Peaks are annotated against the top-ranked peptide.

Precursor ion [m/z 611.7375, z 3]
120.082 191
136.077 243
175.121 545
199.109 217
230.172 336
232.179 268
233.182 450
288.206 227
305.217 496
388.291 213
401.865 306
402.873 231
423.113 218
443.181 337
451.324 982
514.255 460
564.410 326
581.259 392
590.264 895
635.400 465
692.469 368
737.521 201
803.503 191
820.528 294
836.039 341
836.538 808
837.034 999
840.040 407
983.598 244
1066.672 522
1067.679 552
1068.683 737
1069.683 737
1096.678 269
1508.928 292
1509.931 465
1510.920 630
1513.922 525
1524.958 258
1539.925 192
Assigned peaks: F immonium (120.082) | intact tag (305.217) | y1 (451.324) | y2 (564.410) | b6++ (635.400) | y3 (692.469) | b1 (737.521) | y7 (1096.678)
Sequences that fit:
* [+304.2071]-K[+304.2071]TGVFQLK[+304.2071], probability 0.95
Modifications: a TMTpro tag on the N-terminus, a TMTpro tag on K1 and a TMTpro tag on K8; Calculated mass: 1832.1705 Da; Matched intensity: 20%; Bond coverage: 4 of 7; Order taken from the database: T2-F5

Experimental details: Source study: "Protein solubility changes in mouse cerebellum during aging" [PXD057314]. Sampled organism(s): Mus musculus. Recorded for this sample: run type: fraction series; material: cerebellum; fraction: 42. The sample was digested using trypsin. Instrument used: Orbitrap Exploris 480. Fragmentation used: HCD.